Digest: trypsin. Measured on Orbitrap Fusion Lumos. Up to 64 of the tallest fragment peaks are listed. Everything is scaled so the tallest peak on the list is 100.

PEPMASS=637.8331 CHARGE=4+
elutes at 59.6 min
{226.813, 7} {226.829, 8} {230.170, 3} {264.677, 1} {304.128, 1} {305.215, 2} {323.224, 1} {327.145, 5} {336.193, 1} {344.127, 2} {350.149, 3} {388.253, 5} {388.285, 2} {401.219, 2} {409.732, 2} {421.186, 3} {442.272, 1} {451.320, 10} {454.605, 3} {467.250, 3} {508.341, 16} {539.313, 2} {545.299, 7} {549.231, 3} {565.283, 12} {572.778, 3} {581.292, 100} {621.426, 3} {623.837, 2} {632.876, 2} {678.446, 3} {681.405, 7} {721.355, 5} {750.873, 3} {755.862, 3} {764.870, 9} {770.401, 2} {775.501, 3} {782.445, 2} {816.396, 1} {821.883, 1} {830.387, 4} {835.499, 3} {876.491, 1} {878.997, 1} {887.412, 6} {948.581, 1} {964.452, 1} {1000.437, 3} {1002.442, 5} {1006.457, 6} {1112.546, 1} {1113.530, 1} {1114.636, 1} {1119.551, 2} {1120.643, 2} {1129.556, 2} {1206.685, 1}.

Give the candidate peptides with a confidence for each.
{"(tmtpro)-FYRENDPTNSMNPGIGK(tmtpro)": "99%"}

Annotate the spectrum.
y2 508.34 | b6^2 565.28 | y1 451.32 | b10^2 764.87 | b12^2 887.41 | b9^2 721.36 | y5^2 388.25 | b11^2 830.39 | y3 621.43 | b10-H2O^2 755.86 | y5 775.50 | y4 678.45 | tag ion 305.22 | b6 1129.56 | b14^2 964.45 | b11-NH3^2 821.88

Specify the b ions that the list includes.
b6, b9, b10, b11, b12 and b14.

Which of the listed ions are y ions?
y1, y2, y3, y4 and y5.